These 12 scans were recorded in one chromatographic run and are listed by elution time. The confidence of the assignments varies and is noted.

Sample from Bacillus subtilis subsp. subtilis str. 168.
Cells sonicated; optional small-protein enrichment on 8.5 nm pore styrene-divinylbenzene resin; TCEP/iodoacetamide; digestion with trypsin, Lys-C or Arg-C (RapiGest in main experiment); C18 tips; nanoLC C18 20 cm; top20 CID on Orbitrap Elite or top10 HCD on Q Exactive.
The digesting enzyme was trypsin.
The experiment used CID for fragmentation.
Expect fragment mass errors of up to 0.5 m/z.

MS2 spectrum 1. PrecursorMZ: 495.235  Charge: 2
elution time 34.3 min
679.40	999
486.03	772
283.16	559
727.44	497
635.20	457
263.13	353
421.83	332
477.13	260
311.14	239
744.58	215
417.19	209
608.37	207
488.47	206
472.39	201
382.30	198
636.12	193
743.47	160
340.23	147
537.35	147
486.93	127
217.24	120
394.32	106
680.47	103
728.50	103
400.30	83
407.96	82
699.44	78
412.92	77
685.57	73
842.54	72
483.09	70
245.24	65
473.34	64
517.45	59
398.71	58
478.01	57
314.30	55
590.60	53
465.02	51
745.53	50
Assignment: FYAAHHPF - near certain, 99%
Assigned peaks:
245.24 y2-H2O
263.13 y2
283.16 a2
311.14 b2
340.23 y6^2
382.30 b3
400.30 y3
421.83 y7^2
486.03 precursor-H2O^2
537.35 y4
608.37 y5
679.40 y6
680.47 y6 13C
699.44 a6
727.44 b6
728.50 b6 13C
842.54 y7

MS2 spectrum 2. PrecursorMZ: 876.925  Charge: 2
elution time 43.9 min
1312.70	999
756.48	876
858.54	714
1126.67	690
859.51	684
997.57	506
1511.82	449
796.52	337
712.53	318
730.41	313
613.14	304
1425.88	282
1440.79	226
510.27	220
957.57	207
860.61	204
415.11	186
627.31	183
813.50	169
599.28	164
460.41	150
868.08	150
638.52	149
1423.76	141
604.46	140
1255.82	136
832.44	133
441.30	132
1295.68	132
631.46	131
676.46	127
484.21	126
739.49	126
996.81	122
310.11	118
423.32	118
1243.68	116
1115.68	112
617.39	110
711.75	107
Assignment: (cam)-LAAQGEENSGTQSIYK - likely, 70%; else another sequence or form - long shot, 30%
Assigned peaks:
423.32 b4-H2O or y3
441.30 b4
510.27 y4
627.31 b6
638.52 y5
739.49 y6
756.48 b7
796.52 y7
868.08 precursor-H2O^2
957.57 b9
997.57 y9
1115.68 b11
1126.67 y10
1243.68 b12
1255.82 y11
1295.68 y12-NH3
1312.70 y12
1423.76 y13-NH3
1440.79 y13
1511.82 y14

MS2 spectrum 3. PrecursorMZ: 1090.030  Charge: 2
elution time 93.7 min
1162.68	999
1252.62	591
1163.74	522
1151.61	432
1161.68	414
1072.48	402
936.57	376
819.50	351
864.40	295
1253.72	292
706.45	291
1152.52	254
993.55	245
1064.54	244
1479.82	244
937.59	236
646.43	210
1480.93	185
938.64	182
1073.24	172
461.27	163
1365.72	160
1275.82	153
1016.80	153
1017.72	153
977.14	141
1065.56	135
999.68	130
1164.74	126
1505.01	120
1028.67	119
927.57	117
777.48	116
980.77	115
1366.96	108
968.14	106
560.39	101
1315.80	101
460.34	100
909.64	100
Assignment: ILSESGLNITSAESMAD(cam)GAQK - toss-up, 45%; else ILSESGLNITSAESM(cam)ADGAQK - long shot, 15%; else ILSESGLNITSAESMADGAQK(cam) - long shot, 5%; else another sequence or form - long shot, 35%
Positional isomers that this scan does not fully resolve.
Assigned peaks, taking the likeliest candidate:
646.43 y6
777.48 y7
864.40 y8
909.64 b9-H2O
927.57 b9
968.14 y19-H2O^2
977.14 y19^2
993.55 y9
1028.67 b10
1064.54 y10
1065.56 y10 13C
1151.61 y11
1152.52 y11 13C
1252.62 y12
1253.72 y12 13C
1315.80 b13
1365.72 y13
1479.82 y14
1480.93 y14 13C

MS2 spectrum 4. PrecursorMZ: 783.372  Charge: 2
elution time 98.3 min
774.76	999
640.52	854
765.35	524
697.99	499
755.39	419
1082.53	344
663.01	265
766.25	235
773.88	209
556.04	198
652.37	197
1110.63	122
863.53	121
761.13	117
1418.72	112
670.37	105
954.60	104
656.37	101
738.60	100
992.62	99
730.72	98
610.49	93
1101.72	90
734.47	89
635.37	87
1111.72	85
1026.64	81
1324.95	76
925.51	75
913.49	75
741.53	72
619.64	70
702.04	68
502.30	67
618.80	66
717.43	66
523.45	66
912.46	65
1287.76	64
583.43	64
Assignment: GIDPEQC(cam)IEQTFK at M+1 - near certain, 99%
Assigned peaks:
523.45 y4
635.37 y5-NH3
640.52 y10^2 or b6
652.37 y5
697.99 y11^2
765.35 y6
766.25 y6 13C
773.88 precursor-H2O^2
774.76 precursor-NH3^2
913.49 b8
925.51 y7
1418.72 b12

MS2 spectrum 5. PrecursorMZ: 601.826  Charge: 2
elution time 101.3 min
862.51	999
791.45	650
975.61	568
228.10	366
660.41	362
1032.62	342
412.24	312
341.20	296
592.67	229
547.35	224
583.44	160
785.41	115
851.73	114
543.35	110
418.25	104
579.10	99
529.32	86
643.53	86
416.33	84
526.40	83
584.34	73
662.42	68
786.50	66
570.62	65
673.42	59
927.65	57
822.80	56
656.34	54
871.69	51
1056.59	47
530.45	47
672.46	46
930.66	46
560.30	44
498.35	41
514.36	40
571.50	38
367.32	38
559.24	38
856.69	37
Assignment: (cam)-IGLAMIEAAEK - very likely, 85%; else another sequence or form - long shot, 15%
Assigned peaks:
228.10 b2
341.20 b3
412.24 b4
418.25 y4
529.32 y5-H2O
543.35 b5
547.35 y5
592.67 precursor-H2O^2
656.34 b6
660.41 y6
785.41 b7
786.50 b7 13C
791.45 y7
856.69 b8
862.51 y8
927.65 b9
975.61 y9
1032.62 y10
1056.59 b10

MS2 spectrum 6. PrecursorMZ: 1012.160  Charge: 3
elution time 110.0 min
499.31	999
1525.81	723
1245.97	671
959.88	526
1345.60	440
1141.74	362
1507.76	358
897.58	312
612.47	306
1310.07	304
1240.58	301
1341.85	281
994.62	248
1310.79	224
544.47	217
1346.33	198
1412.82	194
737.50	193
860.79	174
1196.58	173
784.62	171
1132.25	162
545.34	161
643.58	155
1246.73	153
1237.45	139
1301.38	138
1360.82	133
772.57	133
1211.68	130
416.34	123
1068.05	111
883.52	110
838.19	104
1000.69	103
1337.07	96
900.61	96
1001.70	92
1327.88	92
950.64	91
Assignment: SNEPDKQ(deam)IEAVYVVTDEDTQEVQAGLR - long shot, 20%; else SN(deam)EPDKQIEAVYVVTDEDTQEVQAGLR - long shot, 20%; else another sequence or form - toss-up, 60%
Positional isomers that this scan does not fully resolve.
Assigned peaks, taking the likeliest candidate:
416.34 y4
544.47 y5
643.58 y6
772.57 y7
838.19 b15^2
883.52 y8-NH3
900.61 y8
959.88 b17^2
1068.05 b19^2
1132.25 b20^2
1196.58 b21^2
1237.45 b22-H2O^2
1245.97 y11 or b22^2
1301.38 b23-H2O^2
1310.07 b23^2
1345.60 b24^2
1360.82 y12

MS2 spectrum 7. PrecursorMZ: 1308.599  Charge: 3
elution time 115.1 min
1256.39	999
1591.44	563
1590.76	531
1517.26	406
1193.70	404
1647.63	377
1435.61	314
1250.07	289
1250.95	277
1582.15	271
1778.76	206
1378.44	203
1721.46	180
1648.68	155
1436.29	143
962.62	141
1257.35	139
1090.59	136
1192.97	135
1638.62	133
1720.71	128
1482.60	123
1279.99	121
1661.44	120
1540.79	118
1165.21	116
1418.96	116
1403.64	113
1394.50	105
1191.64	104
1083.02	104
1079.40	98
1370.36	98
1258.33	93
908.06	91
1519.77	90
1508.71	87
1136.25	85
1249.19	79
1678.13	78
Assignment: ASPNDFIFYNQLEGGNGSVVHSGDNLTGAGEGDDENVK - very likely, 90%
Assigned peaks:
908.06 y18^2
962.62 y9
1079.40 y22^2
1090.59 y11
1136.25 y23^2
1191.64 y12
1192.97 y25^2
1256.39 y36^3
1378.44 y28^2
1418.96 y14
1435.61 y29^2
1590.76 y16
1720.71 y33^2

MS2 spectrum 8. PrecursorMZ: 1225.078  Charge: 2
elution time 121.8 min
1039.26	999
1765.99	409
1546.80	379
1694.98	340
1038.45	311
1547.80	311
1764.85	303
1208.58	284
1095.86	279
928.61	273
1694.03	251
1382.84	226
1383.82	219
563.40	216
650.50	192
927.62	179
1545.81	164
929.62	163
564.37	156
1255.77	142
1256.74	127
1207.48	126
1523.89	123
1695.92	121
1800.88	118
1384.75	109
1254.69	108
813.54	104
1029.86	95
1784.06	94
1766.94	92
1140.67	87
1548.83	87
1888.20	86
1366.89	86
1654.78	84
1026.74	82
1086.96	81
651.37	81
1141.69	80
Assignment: EMLPDVAFYQNN(deam)VNYSPTFAK - toss-up, 45%; else EMLPDVAFYQN(deam)NVNYSPTFAK - long shot, 35%; else EMLPDVAFYQ(deam)NNVNYSPTFAK - long shot, 10%; else EMLPDVAFYQNNVN(deam)YSPTFAK - long shot, 10%
Positional isomers that this scan does not fully resolve.
Assigned peaks, taking the likeliest candidate:
563.40 y5
650.50 y6
651.37 y6 13C
813.54 y7
927.62 y8
1026.74 y9
1029.86 y18-H2O^2
1038.45 y18^2
1141.69 y10
1255.77 y11
1256.74 y11 13C
1383.82 y12
1384.75 y12 13C
1546.80 y13
1547.80 y13 13C
1694.03 y14
1764.85 y15
1765.99 y15 13C

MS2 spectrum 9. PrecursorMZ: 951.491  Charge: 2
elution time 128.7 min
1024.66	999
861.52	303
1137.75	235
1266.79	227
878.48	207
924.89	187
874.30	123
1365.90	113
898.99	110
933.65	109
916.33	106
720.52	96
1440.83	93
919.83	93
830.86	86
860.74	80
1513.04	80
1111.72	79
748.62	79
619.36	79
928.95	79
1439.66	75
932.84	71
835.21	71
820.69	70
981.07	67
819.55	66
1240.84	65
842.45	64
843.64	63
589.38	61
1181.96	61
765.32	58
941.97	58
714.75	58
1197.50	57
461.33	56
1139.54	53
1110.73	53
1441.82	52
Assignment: LFTVSLEYQVMQWQK at M+2 - very likely, 90%
Assigned peaks:
589.38 y4
720.52 y5 or y11^2
819.55 y6
820.69 y13^2

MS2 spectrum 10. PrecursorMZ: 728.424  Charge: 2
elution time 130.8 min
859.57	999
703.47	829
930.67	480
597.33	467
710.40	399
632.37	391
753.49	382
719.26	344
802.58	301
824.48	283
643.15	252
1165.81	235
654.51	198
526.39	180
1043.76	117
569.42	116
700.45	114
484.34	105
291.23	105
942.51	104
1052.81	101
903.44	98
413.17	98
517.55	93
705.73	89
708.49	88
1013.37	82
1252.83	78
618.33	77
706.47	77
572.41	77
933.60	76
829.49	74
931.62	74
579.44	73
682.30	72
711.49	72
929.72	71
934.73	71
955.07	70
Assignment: no confident match

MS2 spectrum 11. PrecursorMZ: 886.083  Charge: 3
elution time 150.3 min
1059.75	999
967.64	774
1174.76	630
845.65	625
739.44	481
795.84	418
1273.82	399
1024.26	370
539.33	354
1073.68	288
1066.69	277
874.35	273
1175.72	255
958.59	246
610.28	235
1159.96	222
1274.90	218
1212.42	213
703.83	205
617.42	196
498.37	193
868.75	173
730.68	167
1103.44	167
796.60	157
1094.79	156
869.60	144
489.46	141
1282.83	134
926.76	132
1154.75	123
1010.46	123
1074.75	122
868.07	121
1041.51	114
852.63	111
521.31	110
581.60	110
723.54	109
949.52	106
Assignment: (cam)-VSAGEDDTSKDMLALVDELASMSSK - toss-up, 40%; else VSAGE(cam)DDTSKDMLALVDELASMSSK - long shot, 5%; else another sequence or form - toss-up, 55%
Positional isomers that this scan does not fully resolve.
Assigned peaks, taking the likeliest candidate:
521.31 y5-H2O
539.33 y5
610.28 y6
703.83 b13^2
723.54 y7
739.44 b14^2
795.84 b15^2
845.65 b16^2
852.63 y8
949.52 y9-H2O
958.59 b18-H2O^2
967.64 y9 or b18^2
1024.26 b19^2
1059.75 b20^2
1066.69 y10
1103.44 b21^2
1212.42 b23^2

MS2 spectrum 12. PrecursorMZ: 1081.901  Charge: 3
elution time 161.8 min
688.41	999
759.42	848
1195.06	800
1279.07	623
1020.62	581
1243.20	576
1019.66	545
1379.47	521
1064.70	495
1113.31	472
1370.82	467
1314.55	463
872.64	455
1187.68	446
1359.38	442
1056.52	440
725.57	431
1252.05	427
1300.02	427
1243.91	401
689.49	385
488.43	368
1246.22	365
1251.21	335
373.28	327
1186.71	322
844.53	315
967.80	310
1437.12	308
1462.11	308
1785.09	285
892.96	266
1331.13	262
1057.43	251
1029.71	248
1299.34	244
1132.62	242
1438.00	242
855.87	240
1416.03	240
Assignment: (cam)-IIMLGSAIDDNVANSIVSQLLFLAAEDPEK - long shot, 25%; else another sequence or form - likely, 75%
Assigned peaks:
373.28 y3
488.43 y4
688.41 y6
689.49 y6 13C
725.57 b7-H2O
759.42 y7
872.64 y8
892.96 b17^2
1019.66 y9
1056.52 b20^2
1113.31 b21^2
1132.62 y10
1186.71 b22^2
1195.06 y22^2
1243.20 b23^2
1251.21 y23^2
1279.07 b24^2
1300.02 b12
1314.55 b25^2
1370.82 b13